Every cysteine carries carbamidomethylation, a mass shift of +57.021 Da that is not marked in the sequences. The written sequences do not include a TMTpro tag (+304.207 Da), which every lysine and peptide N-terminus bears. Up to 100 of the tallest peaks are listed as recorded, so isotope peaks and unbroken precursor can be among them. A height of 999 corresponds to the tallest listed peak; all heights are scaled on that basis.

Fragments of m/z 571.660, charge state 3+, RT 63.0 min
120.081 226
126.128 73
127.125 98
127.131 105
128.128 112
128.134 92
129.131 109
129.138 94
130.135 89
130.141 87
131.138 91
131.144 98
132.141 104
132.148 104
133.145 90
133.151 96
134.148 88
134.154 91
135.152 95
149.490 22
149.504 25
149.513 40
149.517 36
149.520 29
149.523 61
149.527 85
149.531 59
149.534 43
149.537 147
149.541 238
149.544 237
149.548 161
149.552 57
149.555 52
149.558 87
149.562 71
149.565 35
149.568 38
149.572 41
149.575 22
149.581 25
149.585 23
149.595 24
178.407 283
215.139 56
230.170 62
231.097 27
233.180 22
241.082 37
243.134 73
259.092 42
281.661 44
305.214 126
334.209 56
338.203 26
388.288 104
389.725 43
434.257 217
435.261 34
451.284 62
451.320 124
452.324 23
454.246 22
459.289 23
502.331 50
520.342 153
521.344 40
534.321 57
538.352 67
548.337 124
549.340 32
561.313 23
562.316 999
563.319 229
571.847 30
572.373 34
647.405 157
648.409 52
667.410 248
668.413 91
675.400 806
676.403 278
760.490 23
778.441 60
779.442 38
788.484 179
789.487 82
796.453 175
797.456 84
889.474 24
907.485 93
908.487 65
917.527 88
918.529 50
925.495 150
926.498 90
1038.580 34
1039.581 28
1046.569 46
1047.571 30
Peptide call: EQILEEFS(-h2o)K (confidence 90%)
Mods: dehydration on S8; Elemental formula: C66[13C]14H127N13[15N]4O23; Explained intensity: 74%; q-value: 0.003; Protein: Heterogeneous nuclear ribonucleoprotein Q (SYNCRIP, O60506); Residues: 257-265; Organism: Homo sapiens; Measured neutral mass: 1711.958 Da; Residues the ladder does not order: none
Peaks accounted for: 451.32 -> y1, 520.34 -> y2, 667.41 -> y3, 334.21 -> y3++, 796.45 -> y4, 925.50 -> y5, 1038.58 -> y6, 434.26 -> b1, 562.32 -> b2, 675.40 -> b3, 788.48 -> b4, 917.53 -> b5, 1046.57 -> b6, 502.33 -> y2-H2O, 778.44 -> y4-H2O, 389.73 -> y4-H2O++, 907.49 -> y5-H2O, 454.25 -> y5-H2O++, 534.32 -> a2, 647.41 -> a3, 760.49 -> a4, 215.14 -> int LE-CO, 231.10 -> int EE-CO, 241.08 -> int EE-H2O, 243.13 -> int LE, 259.09 -> int EE, 120.08 -> F immonium, 305.21 -> whole tag, 126.13 -> reporter ion, 127.13 -> reporter ion, 127.13 -> reporter ion, 128.13 -> reporter ion, 128.13 -> reporter ion, 129.13 -> reporter ion, 129.14 -> reporter ion, 130.14 -> reporter ion, 130.14 -> reporter ion, 131.14 -> reporter ion, 131.14 -> reporter ion, 132.14 -> reporter ion, 132.15 -> reporter ion, 133.15 -> reporter ion, 133.15 -> reporter ion, 134.15 -> reporter ion, 134.15 -> reporter ion, 135.15 -> reporter ion, 435.26 -> b1 13C, 452.32 -> y1 13C, 521.34 -> y2 13C, 563.32 -> b2 13C, 648.41 -> a3 13C, 668.41 -> y3 13C, 676.40 -> b3 13C, 779.44 -> y4-H2O 13C, 789.49 -> b4 13C, 797.46 -> y4 13C, 908.49 -> y5-H2O 13C, 918.53 -> b5 13C, 926.50 -> y5 13C, 1039.58 -> y6 13C, 1047.57 -> b6 13C

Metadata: This sample is of Homo sapiens origin. Recorded for this sample: strain: HCT116; material: cell lysate; extract: soluble fraction after 48-58 °C heat gradient; multiplexed treatments: water control, O-acetyl-ADP-ribose, ADP-ribose, nicotinamide, NAD, AMP (1 mM each). Protease for the digest: trypsin. MS2 spectra: HCD, acquired on Orbitrap Fusion Lumos.